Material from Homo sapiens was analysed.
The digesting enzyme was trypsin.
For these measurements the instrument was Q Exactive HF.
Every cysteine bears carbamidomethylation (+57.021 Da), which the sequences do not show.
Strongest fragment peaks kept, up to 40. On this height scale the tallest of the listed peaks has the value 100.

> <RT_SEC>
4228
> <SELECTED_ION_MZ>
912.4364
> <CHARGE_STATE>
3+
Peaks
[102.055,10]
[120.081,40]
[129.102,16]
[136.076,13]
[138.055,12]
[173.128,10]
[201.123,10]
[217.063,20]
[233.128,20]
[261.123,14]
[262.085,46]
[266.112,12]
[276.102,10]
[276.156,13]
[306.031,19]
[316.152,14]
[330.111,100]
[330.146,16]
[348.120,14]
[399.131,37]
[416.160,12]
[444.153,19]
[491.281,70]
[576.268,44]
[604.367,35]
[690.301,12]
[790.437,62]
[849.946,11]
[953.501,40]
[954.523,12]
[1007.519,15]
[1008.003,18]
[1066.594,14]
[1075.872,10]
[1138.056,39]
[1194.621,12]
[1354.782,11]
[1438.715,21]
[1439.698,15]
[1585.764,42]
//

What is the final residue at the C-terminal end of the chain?
K, that is, lysine.

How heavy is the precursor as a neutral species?
By the relation M = (m/z − 1.00728) × 3, M is 2734.287 Da.

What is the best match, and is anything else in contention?
EAM[+15.9949]NPYSLDIFEDQLYWISKEK
Confidence: 0.99

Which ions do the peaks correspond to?
276.156,y2
491.281,y4
604.367,y5
790.437,y6
953.501,y7
1066.594,y8
1438.715,y11
1585.764,y12
849.946,y13++
1007.519,y16++
348.120,b3
129.102,y1-H2O
330.111,b3-H2O
444.153,b4-H2O
102.055,a1
173.128,int. SL-CO
201.123,int. SL
233.128,int. PY-CO
261.123,int. PY
262.085,int. M[+15.9949]N
316.152,int. SLD
576.268,int. PYSLD
120.081,imm(F)
136.076,imm(Y)

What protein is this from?
Low-density lipoprotein receptor-related protein 2 (LRP2, P98164), residues 4270 to 4291.